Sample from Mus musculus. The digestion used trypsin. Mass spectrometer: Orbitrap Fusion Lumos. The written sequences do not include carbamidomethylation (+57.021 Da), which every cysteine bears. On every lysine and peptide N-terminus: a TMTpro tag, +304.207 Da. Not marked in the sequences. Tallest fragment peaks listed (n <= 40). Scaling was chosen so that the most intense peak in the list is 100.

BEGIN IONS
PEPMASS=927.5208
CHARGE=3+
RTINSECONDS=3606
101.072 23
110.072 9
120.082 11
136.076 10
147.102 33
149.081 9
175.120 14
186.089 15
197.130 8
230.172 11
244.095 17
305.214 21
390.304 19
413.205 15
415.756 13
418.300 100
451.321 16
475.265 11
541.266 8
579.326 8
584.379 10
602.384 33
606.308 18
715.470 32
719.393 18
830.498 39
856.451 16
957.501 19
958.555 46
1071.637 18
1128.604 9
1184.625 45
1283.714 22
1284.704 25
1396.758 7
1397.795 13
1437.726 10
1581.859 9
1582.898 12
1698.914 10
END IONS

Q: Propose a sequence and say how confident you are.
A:
  LPSLDQLQGQLVGGLTHLMAQTR (prob. 0.99)

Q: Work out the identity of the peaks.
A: 101.072 [imm(Q)]; 110.072 [imm(H)]; 175.120 [y1]; 186.089 [QG internal]; 244.095 [DQ internal]; 305.214 [cleaved tag]; 390.304 [a1]; 413.205 [PSLD internal]; 418.300 [b1]; 475.265 [y4]; 541.266 [PSLDQ internal]; 584.379 [b3-H2O]; 602.384 [b3]; 606.308 [y5]; 715.470 [b4]; 719.393 [y6]; 830.498 [b5]; 856.451 [y7]; 957.501 [y8]; 958.555 [b6]; 1071.637 [b7]; 1184.625 [y11]; 1283.714 [y12]; 1396.758 [y13]; 1581.859 [y15]

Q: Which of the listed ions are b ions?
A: b1, b3, b4, b5, b6 and b7.